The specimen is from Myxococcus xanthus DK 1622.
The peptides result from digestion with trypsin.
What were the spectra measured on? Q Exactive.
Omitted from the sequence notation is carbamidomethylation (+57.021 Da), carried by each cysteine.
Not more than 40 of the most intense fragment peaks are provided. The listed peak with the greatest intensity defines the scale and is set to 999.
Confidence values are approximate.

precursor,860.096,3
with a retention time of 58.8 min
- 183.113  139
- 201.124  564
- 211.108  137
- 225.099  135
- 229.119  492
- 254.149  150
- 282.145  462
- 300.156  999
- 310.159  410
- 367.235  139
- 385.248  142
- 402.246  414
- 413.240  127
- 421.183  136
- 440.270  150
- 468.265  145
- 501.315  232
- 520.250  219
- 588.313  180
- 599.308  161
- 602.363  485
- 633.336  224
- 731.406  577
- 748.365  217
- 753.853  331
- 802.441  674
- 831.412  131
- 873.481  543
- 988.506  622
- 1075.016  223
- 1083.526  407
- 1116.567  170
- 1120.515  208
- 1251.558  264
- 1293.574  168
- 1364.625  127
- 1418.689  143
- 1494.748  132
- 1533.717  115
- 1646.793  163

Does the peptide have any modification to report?
None.

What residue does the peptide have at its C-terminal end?
R (arginine).

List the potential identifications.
{"EVALPEGHVLDTSNQDAAETVGAVR": "very high"}

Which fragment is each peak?
300.16  b3
802.44  y8
988.51  y10
731.41  y7
201.12  a2
873.48  y9
229.12  b2
602.36  y6
282.15  b3-18
402.25  y4
1083.53  y21^2+
501.32  y5
633.34  int(PEGHVL)
1075.02  y21-17^2+
520.25  int(PEGHV)
1116.57  y11
1646.79  y16
1418.69  y14
385.25  a4
211.11  b2-18
421.18  int(PEGH)
413.24  b4
1533.72  y15

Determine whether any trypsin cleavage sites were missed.
There are none.